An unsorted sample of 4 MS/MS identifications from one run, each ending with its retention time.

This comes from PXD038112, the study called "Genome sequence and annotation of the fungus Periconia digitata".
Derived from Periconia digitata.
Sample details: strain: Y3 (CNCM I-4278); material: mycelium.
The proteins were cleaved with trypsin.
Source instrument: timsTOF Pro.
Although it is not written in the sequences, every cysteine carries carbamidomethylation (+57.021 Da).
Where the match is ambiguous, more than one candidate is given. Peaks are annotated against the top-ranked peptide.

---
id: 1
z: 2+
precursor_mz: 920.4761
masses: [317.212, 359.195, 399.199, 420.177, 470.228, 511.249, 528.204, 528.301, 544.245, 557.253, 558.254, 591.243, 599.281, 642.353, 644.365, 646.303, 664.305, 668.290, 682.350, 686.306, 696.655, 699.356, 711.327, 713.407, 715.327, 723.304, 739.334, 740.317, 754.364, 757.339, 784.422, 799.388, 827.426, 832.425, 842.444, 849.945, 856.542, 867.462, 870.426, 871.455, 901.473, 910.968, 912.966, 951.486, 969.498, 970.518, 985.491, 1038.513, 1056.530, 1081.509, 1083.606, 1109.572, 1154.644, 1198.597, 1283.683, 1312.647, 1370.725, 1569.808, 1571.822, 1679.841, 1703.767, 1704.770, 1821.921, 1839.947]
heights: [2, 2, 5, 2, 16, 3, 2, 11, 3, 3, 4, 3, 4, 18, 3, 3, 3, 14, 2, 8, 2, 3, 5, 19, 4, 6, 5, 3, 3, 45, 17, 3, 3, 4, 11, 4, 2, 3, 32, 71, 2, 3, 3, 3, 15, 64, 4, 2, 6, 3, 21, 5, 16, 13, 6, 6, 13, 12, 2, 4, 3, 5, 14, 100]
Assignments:
317.212  y3+
399.199  b4+
470.228  b5+
528.301  y5+
557.253  b6+
642.353  y6+
668.290  b7-H2O+
686.306  b7+
739.334  b8-H2O+
740.317  b8-NH3+
757.339  b8+
784.422  y8+
870.426  b9+
871.455  y9+
951.486  b10-H2O+
969.498  b10+
970.518  y10+
1038.513  b11-H2O+
1056.530  b11+
1083.606  y11+
1109.572  b12-H2O+
1154.644  y12+
1198.597  b13+
1283.683  y13+
1312.647  b14+
1370.725  y14+
1569.808  y16+
1679.841  y17-H2O+
1839.947  p+
Peptide candidates:
1. AAQQASEAIVSAANPNAVK	confident, 99%
RT: 22.3 min

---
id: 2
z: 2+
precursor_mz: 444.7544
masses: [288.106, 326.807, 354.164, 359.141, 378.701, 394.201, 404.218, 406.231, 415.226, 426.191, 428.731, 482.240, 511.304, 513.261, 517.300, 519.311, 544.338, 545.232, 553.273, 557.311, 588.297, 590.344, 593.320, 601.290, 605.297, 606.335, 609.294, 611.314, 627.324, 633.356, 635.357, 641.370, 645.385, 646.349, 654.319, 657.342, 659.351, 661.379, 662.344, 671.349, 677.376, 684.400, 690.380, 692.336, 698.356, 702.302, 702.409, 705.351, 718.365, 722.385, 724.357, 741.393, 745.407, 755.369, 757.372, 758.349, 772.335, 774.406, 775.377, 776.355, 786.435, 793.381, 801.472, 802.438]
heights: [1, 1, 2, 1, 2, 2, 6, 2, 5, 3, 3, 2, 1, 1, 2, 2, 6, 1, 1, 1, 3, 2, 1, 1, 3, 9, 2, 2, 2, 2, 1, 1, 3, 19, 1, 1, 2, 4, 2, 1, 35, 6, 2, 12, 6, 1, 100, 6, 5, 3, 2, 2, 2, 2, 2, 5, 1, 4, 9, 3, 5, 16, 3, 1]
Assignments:
544.338  y5+
611.314  b7-H2O+
645.385  y6+
684.400  y7-H2O+
702.409  y7+
801.472  y8+
Peptide candidates:
1. SVGTGQVIK	probable, 95%
RT: 10.6 min

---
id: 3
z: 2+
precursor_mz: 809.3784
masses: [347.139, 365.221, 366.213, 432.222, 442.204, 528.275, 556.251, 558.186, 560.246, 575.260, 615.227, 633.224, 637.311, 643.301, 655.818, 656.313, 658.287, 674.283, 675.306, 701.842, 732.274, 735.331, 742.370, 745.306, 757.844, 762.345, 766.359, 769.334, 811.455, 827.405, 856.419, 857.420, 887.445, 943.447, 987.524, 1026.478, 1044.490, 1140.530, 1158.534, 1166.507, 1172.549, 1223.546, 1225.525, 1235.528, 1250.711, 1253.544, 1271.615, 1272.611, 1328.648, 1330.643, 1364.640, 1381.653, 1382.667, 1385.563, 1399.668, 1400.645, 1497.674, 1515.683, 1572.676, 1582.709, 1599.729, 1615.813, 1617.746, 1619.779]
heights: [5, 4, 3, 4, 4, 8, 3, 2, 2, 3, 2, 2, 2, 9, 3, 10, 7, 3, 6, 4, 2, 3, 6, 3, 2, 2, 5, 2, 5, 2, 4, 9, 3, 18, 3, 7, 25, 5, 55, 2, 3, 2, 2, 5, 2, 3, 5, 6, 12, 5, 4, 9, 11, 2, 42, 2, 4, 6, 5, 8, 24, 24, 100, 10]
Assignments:
347.139  b4+
365.221  y3+
442.204  b5-H2O+
528.275  y4+
556.251  b6-H2O+
643.301  y5+
655.818  y12-H2O++
656.313  y12-NH3++
658.287  b7-NH3+
675.306  b7+
742.370  y6+
745.306  b8-NH3+
762.345  b8+
856.419  y7+
943.447  y8+
1026.478  y9-H2O+
1044.490  y9+
1140.530  y10-H2O+
1158.534  y10+
1235.528  b12-H2O+
1253.544  b12+
1271.615  y11+
1272.611  y11+ iso1
1328.648  y12+
1381.653  y13-H2O+
1382.667  y13-NH3+
1399.668  y13+
1617.746  p+
Peptide candidates:
1. SMAGLNTSNVDYFAK	confident, 99%
RT: 29.3 min

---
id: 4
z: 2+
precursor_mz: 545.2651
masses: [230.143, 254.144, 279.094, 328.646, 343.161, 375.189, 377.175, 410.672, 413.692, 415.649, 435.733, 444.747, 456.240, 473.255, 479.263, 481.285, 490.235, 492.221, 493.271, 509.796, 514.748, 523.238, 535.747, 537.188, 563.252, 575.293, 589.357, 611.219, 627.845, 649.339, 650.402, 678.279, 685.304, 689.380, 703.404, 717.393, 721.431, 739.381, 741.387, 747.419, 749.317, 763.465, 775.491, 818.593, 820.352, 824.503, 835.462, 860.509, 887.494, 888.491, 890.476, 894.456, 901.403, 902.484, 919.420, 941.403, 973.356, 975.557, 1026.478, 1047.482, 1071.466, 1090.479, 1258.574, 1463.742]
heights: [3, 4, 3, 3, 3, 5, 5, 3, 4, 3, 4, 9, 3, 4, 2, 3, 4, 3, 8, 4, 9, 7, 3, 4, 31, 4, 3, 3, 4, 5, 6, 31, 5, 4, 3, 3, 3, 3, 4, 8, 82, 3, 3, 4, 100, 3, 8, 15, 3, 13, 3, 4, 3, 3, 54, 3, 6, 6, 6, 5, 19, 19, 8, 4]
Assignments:
377.175  y3+
563.252  y4+
678.279  y5+
749.317  y6+
820.352  y7+
901.403  y8-H2O+
919.420  y8+
Peptide candidates:
1. GIVAADWSDR	confident, 99%
RT: 22.8 min